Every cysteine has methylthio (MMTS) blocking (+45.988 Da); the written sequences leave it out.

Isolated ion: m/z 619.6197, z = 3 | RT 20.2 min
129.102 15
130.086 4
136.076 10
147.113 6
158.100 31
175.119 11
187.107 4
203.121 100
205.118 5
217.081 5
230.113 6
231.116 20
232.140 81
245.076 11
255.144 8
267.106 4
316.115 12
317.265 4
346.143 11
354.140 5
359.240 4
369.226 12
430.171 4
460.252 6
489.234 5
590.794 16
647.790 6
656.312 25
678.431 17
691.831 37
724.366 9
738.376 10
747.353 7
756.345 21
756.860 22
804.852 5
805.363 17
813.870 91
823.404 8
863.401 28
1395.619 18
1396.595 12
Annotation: 175.119 = y1, 232.140 = y2, 460.252 = y4, 823.404 = y7, 590.794 = y10²⁺, 656.312 = y11²⁺, 691.831 = y12²⁺, 756.345 = y13²⁺, 813.870 = y14²⁺, 863.401 = y15²⁺, 231.116 = b2, 346.143 = b3, 747.353 = y13-H2O²⁺, 805.363 = y14-NH3²⁺, 203.121 = a2, 217.081 = DE-CO internal, 245.076 = DE internal, 316.115 = DEA internal
Sequences that fit:
* MVDEAMSNRPHEIDGR | 99%
Mods: none | Molecular formula: C74H121N25O27S2 | Monoisotopic mass: 1855.8305 Da | Mass error: +3.6 ppm | Share of listed intensity explained: 69% | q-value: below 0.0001 | From protein: Heterogeneous nuclear ribonucleoprotein 87F-like (LOC103505471, A0A3Q0IPY7) | Residues: 70-85 | Residues whose order the peaks leave open: S7-R9, P10-E12, I13-D14

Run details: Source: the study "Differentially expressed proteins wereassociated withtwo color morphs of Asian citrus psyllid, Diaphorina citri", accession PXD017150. Derived from Diaphorina citri. The study compares protein profiles of blue and non-blue (gray and yellow) color morphs of the Asian citrus psyllid, which differ in flight capacity and in how efficiently they transmit the Huanglongbing-associated bacterium. It also asks how infection with that bacterium changes the abundance of immunity-related proteins in each morph. Enzyme used for proteolysis: trypsin. Instrument | Q Exactive.